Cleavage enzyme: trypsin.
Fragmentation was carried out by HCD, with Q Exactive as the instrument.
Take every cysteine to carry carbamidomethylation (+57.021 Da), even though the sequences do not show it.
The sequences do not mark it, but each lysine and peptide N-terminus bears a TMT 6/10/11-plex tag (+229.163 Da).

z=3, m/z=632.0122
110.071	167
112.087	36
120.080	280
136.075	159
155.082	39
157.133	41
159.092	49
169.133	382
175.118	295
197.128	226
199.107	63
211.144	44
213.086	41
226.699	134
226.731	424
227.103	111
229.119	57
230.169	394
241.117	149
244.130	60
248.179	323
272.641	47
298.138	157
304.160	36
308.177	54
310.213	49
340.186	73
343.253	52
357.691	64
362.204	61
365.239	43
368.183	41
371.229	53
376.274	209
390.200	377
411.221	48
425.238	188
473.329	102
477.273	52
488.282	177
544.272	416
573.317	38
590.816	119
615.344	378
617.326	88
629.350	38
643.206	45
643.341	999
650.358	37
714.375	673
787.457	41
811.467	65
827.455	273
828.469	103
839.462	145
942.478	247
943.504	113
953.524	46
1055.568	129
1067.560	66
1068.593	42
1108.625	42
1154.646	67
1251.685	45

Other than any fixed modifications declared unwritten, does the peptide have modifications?
No reportable modification.

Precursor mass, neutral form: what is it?
Take the m/z, subtract 1.00728, multiply what remains by 3, and you get 1893.015 Da.

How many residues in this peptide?
A total of 15 residues.

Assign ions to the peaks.
175.118 (y_1 +R); 304.160 (y_2 +E); 488.282 (y_4 +AI); 617.326 (y_5 +E); 714.375 (y_6 +P); 357.691 (y_6^2+); 827.455 (y_7 +L); 942.478 (y_8 +D); 1055.568 (y_9 +I); 1154.646 (y_10 +V); 1251.685 (y_11 +P); 390.200 (b_1 +C); 544.272 (b_3 +PG); 643.341 (b_4 +V); 839.462 (b_6 +PV); 1067.560 (b_8 +ID); 362.204 (a_1); 615.344 (a_4); 811.467 (a_6); 155.082 (int PG); 169.133 (int VP-CO); 197.128 (int VP); 199.107 (int PE-CO); 211.144 (int LP); 227.103 (int PE); 229.119 (int ID); 298.138 (int PEA); 310.213 (int PVI); 340.186 (int LPE); 411.221 (int LPEA); 425.238 (int PVID); 112.087 (imm R-NH3); 230.169 (intact tag); 828.469 (y_7 13C)

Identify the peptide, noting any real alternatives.
CPGVPVIDLPEAIER (99%)

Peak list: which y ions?
y1, y2, y4, y5, y6, y7, y8, y9, y10 and y11.

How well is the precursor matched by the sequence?
With a calculated m/z of 632.0150, the error comes to -4.5 ppm.